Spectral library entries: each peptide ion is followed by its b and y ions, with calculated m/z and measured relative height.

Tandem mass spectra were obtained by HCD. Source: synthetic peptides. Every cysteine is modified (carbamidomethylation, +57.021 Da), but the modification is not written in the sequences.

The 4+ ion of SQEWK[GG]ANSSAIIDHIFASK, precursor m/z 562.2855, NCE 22
147.113/90 "y1"
216.098/630 "b2"
345.140/270 "b3"
351.700/30 "y6^2"
387.182/180 "b5^2"
409.214/40 "y7^2"
422.701/90 "b6^2"
430.235/110 "y12^3"
452.250/90 "y4"
465.756/100 "y8^2"
468.249/90 "y13^3"
479.723/80 "b7^2"
491.928/30 "y14^3"
522.298/140 "y9^2"
523.239/90 "b8^2"
531.220/190 "b4"
565.334/50 "y5"
572.641/310 "y15^3"
601.332/470 "y11^2"
634.667/480 "y16^3"
644.848/810 "y12^2"
671.666/1000 "b17^3"
677.681/620 "y17^3"
701.870/620 "y13^2"
715.357/60 "b12^2"
720.367/90 "y18^3"
737.388/460 "y14^2"
773.358/50 "b5"
817.420/110 "y7"
858.457/110 "y15^2"
930.504/80 "y8"

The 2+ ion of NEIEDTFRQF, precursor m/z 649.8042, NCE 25
166.086/110 "y1"
244.093/750 "b2"
294.145/40 "y2"
357.177/340 "b3"
450.246/100 "y3"
486.219/60 "b4"
528.261/50 "y8^2"
567.265/40 "b9^2"
597.314/140 "y4"
601.246/20 "b5"
698.362/200 "y5"
702.294/20 "b6"
813.389/410 "y6"
942.432/1000 "y7"
1005.464/90 "b8"
1055.516/750 "y8"
1133.522/20 "b9"

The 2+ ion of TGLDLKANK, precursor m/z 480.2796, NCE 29
147.113/200 "y1"
159.076/520 "b2"
261.156/120 "y2"
272.160/170 "b3"
287.190/50 "y5^2"
332.193/310 "y3"
344.703/140 "y6^2"
387.187/300 "b4"
401.245/650 "y7^2"
429.756/760 "y8^2"
460.288/250 "y4"
500.271/80 "b5"
573.372/470 "y5"
688.399/1000 "y6"
699.404/80 "b7"
801.483/330 "y7"
813.446/140 "b8"
858.504/250 "y8"

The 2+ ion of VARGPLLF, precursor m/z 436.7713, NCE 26
166.086/650 "y1"
171.113/20 "b2"
279.170/180 "y2"
297.690/50 "b6^2"
327.214/30 "b3"
354.232/60 "b7^2"
594.372/750 "b6"
702.430/40 "y6"
707.456/1000 "b7"
773.467/40 "y7"

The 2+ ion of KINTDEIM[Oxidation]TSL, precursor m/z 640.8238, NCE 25
132.102/203 "y1"
219.134/1000 "y2"
242.186/87 "b2"
320.182/522 "y3"
356.229/101 "b3"
407.719/87 "b7^2"
457.277/87 "b4"
467.217/304 "y4"
481.237/797 "b8^2"
531.760/362 "b9^2"
572.304/174 "b5"
575.276/101 "b10^2"
580.301/58 "y5"
701.346/275 "b6"
814.430/841 "b7"
925.418/14 "y8"
961.466/710 "b8"
1062.514/391 "b9"
1149.546/101 "b10"